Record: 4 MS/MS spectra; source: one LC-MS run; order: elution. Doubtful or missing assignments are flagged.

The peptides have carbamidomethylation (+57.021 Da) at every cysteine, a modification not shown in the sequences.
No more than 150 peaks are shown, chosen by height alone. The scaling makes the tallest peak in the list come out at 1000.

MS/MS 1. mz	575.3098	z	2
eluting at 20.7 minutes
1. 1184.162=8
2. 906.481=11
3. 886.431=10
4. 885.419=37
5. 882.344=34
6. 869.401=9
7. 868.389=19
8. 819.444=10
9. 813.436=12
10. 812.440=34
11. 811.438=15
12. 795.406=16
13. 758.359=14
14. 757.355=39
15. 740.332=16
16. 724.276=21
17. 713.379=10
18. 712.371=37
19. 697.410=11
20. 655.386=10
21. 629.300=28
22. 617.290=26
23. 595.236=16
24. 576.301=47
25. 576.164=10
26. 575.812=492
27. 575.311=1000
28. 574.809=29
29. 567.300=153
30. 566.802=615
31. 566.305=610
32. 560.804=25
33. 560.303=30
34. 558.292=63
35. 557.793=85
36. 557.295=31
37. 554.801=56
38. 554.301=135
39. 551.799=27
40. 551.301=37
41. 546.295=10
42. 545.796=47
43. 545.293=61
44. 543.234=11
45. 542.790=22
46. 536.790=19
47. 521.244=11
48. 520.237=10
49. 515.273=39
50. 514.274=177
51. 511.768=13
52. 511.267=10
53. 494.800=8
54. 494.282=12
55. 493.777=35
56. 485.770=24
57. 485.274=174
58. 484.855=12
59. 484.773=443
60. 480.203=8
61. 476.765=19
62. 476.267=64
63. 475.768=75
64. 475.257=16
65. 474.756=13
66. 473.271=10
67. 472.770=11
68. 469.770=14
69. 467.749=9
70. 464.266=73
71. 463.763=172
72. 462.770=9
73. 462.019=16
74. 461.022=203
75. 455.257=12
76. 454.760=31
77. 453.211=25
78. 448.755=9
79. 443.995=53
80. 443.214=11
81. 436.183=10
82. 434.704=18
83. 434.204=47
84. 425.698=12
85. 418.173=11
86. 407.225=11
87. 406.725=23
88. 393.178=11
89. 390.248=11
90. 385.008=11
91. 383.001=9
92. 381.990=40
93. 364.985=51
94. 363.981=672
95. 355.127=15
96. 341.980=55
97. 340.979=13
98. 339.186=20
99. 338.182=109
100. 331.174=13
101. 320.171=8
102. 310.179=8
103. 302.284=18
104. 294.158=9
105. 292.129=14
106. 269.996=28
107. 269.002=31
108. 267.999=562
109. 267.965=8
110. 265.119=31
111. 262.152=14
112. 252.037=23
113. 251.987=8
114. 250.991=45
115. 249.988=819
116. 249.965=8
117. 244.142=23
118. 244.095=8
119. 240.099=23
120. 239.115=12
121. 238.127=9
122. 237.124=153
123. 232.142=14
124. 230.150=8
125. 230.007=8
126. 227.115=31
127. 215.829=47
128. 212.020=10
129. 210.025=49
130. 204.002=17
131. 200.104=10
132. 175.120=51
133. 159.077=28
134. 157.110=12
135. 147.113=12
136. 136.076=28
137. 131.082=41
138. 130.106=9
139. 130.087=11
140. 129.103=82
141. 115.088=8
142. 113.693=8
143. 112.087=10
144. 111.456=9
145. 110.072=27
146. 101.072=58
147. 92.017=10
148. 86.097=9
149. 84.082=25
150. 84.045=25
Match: SRSPIRDRY
Assignment confidence: unlikely
Fragment matches:
y2 +RY 338.182
y3 +D 453.211
y6 +PIR 819.444
y7 +S 906.481
b2 +SR 244.142
b3 +S 331.174
b6 +PIR 697.410
b7 +D 812.440
b7^2 406.725
b8^2 +R 484.773
y2-H2O 320.171
y3-NH3 436.183
b2-NH3 227.115
b5-H2O^2 262.152
b7-NH3 795.406
b8-H2O^2 475.768
prec-H2O^2 566.305
prec-NH3^2 566.802
prec^2 575.311
Imm-L/I 86.097
Imm-R-NH3 112.087
Imm-Y 136.076
y2 13C 339.186
b7^2 13C 407.225
b8-H2O^2 13C 476.267
b8-H2O^2 13C2 476.765
b8^2 13C 485.274
prec-NH3^2 13C 567.300
prec^2 13C 575.812
Probably mixed in: TYQQDPANGR, 2+, precursor 575.27. Ions: y1 175.120, y2 232.142, b2 265.119, b3 393.178, y5 514.274, y6 629.300, y7 757.355, y8 885.419

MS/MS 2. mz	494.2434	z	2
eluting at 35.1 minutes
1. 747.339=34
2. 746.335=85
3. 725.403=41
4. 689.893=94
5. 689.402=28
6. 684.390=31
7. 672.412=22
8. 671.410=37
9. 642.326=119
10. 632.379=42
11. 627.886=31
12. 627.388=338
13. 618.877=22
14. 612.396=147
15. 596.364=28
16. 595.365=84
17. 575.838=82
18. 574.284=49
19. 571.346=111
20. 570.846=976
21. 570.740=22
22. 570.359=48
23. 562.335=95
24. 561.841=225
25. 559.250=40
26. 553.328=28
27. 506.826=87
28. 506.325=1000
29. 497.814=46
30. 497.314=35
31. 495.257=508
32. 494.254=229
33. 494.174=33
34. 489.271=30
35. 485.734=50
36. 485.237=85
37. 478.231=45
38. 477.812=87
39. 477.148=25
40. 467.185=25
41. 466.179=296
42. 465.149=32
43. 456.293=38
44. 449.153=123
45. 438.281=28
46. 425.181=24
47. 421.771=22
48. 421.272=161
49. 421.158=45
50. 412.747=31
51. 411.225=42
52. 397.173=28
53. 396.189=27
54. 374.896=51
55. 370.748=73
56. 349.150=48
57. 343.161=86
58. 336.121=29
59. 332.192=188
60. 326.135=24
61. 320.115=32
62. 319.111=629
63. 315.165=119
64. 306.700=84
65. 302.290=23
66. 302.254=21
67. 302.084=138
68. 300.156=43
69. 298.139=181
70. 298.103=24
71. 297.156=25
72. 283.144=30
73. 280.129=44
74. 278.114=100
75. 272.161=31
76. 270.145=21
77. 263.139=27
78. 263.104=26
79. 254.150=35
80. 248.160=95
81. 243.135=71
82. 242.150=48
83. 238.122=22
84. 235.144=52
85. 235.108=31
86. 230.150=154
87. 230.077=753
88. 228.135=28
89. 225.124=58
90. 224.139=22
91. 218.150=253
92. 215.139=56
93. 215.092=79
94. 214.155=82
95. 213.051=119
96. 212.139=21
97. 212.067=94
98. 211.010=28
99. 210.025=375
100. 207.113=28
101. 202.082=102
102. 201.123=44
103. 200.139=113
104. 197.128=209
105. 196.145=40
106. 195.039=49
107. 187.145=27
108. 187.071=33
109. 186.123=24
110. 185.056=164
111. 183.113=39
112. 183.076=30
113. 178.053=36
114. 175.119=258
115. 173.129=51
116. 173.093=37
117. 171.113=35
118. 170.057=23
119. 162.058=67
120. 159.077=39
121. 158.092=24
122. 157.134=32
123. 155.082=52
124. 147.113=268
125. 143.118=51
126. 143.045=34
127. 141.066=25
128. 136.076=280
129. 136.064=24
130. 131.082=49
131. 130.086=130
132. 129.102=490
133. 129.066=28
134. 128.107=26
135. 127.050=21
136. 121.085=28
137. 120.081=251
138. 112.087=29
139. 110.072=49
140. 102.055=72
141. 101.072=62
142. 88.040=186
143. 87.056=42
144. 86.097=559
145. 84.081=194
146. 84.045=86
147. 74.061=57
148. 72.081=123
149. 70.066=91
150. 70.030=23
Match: QLGDYYTK
Assignment confidence: probable
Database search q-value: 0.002; Protein's organism: Ectocarpus siliculosus; Residues whose order the peaks leave open: Q1-L2, G3-D4
Fragment matches:
y1 +K 147.113
y2 +T 248.160
y3 +Y 411.225
y4 +Y 574.284
y6 +GD 746.335
b2 +QL 242.150
y1-H2O 129.102
y1-NH3 130.086
y2-H2O 230.150
b2-H2O 224.139
b2-NH3 225.124
b4-H2O 396.189
b4-NH3 397.173
b5-H2O 559.250
a1 101.072
a2 214.155
prec-H2O^2 485.237
Imm-T 74.061
Imm-Q-NH3 84.045
Imm-K-NH3 84.081
Imm-L/I 86.097
Imm-D 88.040
Imm-Y 136.076
y6 13C 747.339

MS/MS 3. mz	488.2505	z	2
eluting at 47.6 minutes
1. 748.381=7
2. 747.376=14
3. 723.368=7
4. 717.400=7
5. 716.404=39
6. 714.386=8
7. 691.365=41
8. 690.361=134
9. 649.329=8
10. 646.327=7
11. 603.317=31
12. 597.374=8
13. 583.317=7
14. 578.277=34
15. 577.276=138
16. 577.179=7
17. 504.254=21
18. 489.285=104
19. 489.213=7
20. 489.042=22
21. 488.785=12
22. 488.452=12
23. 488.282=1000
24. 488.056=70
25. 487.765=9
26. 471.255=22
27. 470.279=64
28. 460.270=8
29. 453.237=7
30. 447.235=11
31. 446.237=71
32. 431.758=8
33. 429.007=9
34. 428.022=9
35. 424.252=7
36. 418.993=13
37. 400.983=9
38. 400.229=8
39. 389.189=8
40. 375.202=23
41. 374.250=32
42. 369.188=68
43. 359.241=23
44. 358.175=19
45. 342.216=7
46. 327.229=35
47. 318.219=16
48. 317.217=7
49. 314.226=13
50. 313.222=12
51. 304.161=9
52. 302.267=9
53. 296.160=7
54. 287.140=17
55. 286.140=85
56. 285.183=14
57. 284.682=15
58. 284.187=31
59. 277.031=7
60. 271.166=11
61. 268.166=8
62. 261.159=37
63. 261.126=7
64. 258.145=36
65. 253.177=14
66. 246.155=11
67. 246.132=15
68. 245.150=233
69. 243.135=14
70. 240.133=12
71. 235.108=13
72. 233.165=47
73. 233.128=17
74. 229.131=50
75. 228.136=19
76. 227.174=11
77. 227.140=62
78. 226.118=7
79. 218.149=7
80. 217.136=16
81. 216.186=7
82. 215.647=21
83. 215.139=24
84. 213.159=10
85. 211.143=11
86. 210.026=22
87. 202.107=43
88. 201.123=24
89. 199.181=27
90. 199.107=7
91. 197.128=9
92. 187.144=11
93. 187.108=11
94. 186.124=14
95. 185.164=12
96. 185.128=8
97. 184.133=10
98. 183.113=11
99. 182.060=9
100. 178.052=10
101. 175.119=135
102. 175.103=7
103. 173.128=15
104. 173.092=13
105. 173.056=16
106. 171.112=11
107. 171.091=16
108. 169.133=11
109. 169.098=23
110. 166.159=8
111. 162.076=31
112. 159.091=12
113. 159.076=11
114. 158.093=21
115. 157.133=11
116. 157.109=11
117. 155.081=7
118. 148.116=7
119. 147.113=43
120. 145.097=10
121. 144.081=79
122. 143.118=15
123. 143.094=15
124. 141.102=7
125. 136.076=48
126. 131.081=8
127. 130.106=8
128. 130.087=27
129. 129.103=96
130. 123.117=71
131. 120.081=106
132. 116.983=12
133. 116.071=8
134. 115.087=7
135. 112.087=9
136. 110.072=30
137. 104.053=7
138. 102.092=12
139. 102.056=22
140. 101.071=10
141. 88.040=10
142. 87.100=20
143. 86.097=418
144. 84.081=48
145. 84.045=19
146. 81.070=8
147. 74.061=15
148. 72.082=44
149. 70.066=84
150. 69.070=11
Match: DGIIMAAER
Assignment confidence: confident
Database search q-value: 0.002; Protein's organism: Ectocarpus siliculosus; Residues whose order the peaks leave open: D1-G2
Fragment matches:
y1 +R 175.119
y2 +E 304.161
y3 +A 375.202
y4 +A 446.237
y5 +M 577.276
y6 +I 690.361
b2 +DG 173.056
b3 +I 286.140
y1-H2O 157.109
y1-NH3 158.093
y3-NH3 358.175
a1 88.040
a3 258.145
Imm-E-H2O 84.045
Imm-L/I 86.097
Imm-E 102.056
Imm-M 104.053
Imm-R-NH3 112.087
Imm-L/I 13C 87.100
y5 13C 578.277
y6 13C 691.365

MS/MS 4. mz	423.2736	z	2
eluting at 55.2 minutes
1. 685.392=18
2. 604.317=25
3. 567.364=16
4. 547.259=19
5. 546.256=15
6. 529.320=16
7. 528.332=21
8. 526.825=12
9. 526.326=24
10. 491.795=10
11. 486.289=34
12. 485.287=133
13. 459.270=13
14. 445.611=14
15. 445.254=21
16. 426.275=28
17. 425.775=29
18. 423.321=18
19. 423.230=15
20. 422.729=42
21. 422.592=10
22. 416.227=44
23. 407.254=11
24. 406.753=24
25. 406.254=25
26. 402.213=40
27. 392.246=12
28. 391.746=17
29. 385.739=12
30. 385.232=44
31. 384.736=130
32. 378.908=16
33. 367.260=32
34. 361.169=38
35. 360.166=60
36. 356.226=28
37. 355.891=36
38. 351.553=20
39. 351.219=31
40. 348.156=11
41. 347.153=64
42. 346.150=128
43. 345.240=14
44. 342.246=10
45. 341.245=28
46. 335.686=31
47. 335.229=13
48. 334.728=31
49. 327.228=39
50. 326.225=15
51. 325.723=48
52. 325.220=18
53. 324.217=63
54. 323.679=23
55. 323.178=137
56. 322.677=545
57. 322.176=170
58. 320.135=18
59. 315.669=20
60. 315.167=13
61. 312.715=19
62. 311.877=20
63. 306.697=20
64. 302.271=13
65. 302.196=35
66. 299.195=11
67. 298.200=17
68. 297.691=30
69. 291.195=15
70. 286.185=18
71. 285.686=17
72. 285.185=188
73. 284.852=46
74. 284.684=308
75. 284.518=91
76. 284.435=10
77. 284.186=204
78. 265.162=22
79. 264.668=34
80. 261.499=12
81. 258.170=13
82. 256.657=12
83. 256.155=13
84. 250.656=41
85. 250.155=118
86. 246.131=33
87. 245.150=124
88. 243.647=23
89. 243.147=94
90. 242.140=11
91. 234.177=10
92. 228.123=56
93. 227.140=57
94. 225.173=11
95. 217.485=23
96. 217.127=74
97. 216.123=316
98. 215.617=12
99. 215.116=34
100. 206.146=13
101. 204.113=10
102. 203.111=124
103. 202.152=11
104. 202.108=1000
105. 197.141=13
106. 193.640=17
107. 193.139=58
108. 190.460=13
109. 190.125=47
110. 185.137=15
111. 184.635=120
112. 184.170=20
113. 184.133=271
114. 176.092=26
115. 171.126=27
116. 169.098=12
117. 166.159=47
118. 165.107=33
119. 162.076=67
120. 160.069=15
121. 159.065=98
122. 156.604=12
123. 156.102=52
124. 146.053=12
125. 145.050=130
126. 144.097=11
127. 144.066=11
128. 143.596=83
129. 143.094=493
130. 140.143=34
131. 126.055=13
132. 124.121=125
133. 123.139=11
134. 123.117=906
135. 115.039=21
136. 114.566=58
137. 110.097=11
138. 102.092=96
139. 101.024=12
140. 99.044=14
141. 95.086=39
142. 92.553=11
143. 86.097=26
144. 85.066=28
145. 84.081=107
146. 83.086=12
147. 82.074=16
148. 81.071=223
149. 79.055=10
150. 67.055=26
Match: no confident match

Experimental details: The sample was obtained from Ectocarpus siliculosus. Conditions of this sample: strain: Ec32; material: histones from isolated nuclei; extract: acid-extracted histones, SDS-PAGE gel band, protease digest. Protease used: trypsin. Measured on Q Exactive HF-X (HCD).